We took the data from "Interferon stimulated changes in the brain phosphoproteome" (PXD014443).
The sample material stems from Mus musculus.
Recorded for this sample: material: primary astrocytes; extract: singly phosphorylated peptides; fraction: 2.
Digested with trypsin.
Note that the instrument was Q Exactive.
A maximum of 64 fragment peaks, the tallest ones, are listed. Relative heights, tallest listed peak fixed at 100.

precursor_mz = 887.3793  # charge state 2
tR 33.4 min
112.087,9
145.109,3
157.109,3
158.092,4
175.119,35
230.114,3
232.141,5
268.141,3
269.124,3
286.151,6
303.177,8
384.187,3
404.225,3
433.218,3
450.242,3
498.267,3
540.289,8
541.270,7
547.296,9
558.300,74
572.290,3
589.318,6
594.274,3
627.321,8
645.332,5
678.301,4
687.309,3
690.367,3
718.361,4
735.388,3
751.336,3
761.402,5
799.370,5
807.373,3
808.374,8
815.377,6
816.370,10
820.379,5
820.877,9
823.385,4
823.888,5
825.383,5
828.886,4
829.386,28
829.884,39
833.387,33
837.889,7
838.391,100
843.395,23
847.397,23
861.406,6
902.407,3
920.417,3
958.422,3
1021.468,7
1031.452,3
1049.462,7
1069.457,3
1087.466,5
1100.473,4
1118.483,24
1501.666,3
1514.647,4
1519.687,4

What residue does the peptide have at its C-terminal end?
It is arginine (R).

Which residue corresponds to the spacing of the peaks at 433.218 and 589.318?
For a gap of 156.100, the match is arginine (R), with residue mass 156.101.

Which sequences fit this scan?
[iTRAQ4plex]-SSGGREDSES[Phospho]PGTQR, near certain, 99%

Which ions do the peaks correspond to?
ion	m/z
immonium R-NH3	112.087
whole tag	145.109
y1-H2O	157.109
y1-NH3	158.092
y1	175.119
int(TQ)	230.114
b1	232.141
y2-NH3	286.151
y2	303.177
int(PGTQ)	384.187
y3	404.225
b4	433.218
y5-H2O	540.289
y5-NH3	541.270
y5	558.300
b5-NH3	572.290
b5	589.318
y6-H3PO4	627.321
b13-H3PO4^2	687.309
a6	690.367
b6	718.361
b14-H3PO4^2	751.336
b7-H2O	815.377
b7	833.387
prec-H3PO4^2	838.391
y8-H3PO4	843.395
b8-H2O	902.407
b8	920.417
y9-H3PO4	958.422
a9	1021.468
b9-H2O	1031.452
b9	1049.462
y10-H3PO4	1087.466
b10-H3PO4	1118.483
b14-H3PO4	1501.666

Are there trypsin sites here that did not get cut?
Cleavage was missed after R5, for a total of 1.